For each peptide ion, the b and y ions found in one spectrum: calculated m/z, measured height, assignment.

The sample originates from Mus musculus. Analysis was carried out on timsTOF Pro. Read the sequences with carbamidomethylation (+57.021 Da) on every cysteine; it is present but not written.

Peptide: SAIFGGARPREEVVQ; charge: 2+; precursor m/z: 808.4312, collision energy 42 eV
345.213 589 = y3
419.229 529 = b4
476.250 615 = b5
533.272 341 = b6
603.298 512 = y5
604.309 529 = b7
759.400 196 = y6
760.410 393 = b8
856.452 999 = y7
857.463 666 = b9
1012.553 196 = y8
1013.564 248 = b10

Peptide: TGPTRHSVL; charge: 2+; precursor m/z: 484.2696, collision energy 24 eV
513.278 278 = b5
650.337 943 = b6
712.410 638 = y6
737.369 486 = b7
809.463 305 = y7
836.437 999 = b8
866.484 305 = y8

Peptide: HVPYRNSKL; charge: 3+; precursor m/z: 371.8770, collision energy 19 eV
334.187 769 = b3
347.229 365 = y3
384.201 337 = b6 2+
427.717 320 = b7 2+
439.248 999 = y7 2+
488.782 342 = y8 2+
491.764 213 = b8 2+
497.251 432 = b4
617.373 258 = y5
780.436 107 = y6
877.489 320 = y7

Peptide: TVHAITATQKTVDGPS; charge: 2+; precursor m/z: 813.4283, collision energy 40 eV
338.182 392 = b3
375.151 192 = y4
409.219 999 = b4
522.303 430 = b5
575.267 261 = y6
623.351 207 = b6
694.388 569 = b7
703.362 369 = y7
795.436 476 = b8
831.421 423 = y8
923.495 138 = b9
932.468 284 = y9
1003.505 430 = y10
1051.589 438 = b10
1104.553 154 = y11

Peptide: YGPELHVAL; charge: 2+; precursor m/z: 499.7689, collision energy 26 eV
439.266 850 = y4
552.350 268 = y5
681.393 716 = y6
697.330 283 = b6
778.446 820 = y7
796.399 999 = b7
835.467 477 = y8
867.436 507 = b8

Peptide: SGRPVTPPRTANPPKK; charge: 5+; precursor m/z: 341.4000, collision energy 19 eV
301.162 333 = b3
372.261 494 = y3
398.215 286 = b4
456.275 265 = y8 2+
469.313 276 = y4
474.772 427 = b9 2+
497.283 473 = b5
504.801 999 = y9 2+
525.296 364 = b10 2+
553.327 838 = y10 2+
560.815 463 = b11 2+
598.331 219 = b6
603.851 494 = y11 2+
653.385 219 = y12 2+
654.393 312 = y6
755.441 239 = y7

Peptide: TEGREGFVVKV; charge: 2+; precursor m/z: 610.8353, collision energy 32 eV
345.250 932 = y3
444.318 878 = y4
573.263 486 = b5
591.386 702 = y5
630.284 999 = b6
648.408 324 = y6
777.353 675 = b7
876.421 270 = b8
975.489 742 = b9
990.573 580 = y9

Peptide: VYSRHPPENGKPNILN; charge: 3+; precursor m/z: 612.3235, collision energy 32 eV
322.169 486 = b5 2+
370.696 532 = b6 2+
506.272 917 = b4
548.293 715 = y10 2+
570.325 486 = y5
596.820 706 = y11 2+
633.323 999 = b11 2+
643.331 779 = b5
665.349 779 = y12 2+
738.871 687 = b13 2+
743.400 513 = y13 2+
786.916 742 = y14 2+
795.413 513 = b14 2+
851.955 477 = b15 2+
868.447 403 = y15 2+
869.484 458 = y8
1080.522 376 = b9
1095.579 339 = y10

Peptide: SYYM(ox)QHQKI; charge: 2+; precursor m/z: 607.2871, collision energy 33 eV
388.255 704 = y3
414.166 999 = b3
525.314 794 = y4
561.201 602 = b4
653.373 743 = y5
689.260 602 = b5
800.408 897 = y6
826.319 602 = b6
954.377 307 = b7
963.472 909 = y7
1082.472 628 = b8

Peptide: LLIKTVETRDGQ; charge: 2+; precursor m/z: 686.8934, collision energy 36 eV
569.402 391 = b5
576.274 463 = y5
705.316 485 = y6
804.385 384 = y7
905.432 999 = y8
1033.527 304 = y9

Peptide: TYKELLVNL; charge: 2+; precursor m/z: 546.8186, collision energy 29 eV
393.213 850 = b3
522.256 999 = b4
635.340 626 = b5
748.424 522 = b6
828.519 745 = y7
847.492 686 = b7
961.535 760 = b8